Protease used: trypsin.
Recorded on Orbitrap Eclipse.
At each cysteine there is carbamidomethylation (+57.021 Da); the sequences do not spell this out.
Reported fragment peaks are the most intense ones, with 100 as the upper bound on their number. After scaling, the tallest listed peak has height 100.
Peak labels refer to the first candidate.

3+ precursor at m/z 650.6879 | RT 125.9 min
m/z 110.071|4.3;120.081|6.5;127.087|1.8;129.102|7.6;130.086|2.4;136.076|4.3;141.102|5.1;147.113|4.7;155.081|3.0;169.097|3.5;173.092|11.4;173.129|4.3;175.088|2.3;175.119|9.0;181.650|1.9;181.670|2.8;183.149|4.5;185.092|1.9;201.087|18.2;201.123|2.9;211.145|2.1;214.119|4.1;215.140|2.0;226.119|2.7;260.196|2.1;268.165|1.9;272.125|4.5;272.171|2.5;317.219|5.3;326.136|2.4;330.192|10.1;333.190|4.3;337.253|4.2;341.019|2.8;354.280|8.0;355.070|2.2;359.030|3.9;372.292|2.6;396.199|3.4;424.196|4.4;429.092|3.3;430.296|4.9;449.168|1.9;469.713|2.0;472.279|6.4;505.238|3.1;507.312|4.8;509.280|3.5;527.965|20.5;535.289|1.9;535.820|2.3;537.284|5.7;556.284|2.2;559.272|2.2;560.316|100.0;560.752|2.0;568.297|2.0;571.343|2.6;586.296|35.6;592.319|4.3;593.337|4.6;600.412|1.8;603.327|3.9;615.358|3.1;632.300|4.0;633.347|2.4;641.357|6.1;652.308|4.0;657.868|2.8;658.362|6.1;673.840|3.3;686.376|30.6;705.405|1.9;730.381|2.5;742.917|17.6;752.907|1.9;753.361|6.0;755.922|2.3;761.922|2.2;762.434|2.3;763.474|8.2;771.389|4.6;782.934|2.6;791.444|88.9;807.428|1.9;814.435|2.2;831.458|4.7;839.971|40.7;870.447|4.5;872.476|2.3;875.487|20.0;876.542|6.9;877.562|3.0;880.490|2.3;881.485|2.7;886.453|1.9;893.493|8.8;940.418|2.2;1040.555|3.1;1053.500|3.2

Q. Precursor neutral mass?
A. 1949.042 Da, found by subtracting 1.00728 from the m/z and multiplying the difference by 3.

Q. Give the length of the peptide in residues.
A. Its length is 18 residues.

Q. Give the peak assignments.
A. 175.119 y1 +R, 603.327 y5, 472.279 y8²⁺ +AIR, 593.337 y10²⁺ +LE, 657.868 y11²⁺ +E, 686.376 y12²⁺ +G, 742.917 y13²⁺ +L, 791.444 y14²⁺ +P, 839.971 y15²⁺ +P, 560.316 y15³⁺, 875.487 y16²⁺ +A, 201.087 b2 +AE, 272.125 b3 +A, 586.296 y5-NH3, 782.934 y14-NH3²⁺, 831.458 y15-NH3²⁺, 173.092 a2, 141.102 int(AP-CO), 169.097 int(AP), 183.149 int(PL-CO), 211.145 int(PL), 268.165 int(PLG), 136.076 imm Y

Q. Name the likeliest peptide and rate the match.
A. AEAPPLGELEAIRPYPAR
Match confidence: confident, 99%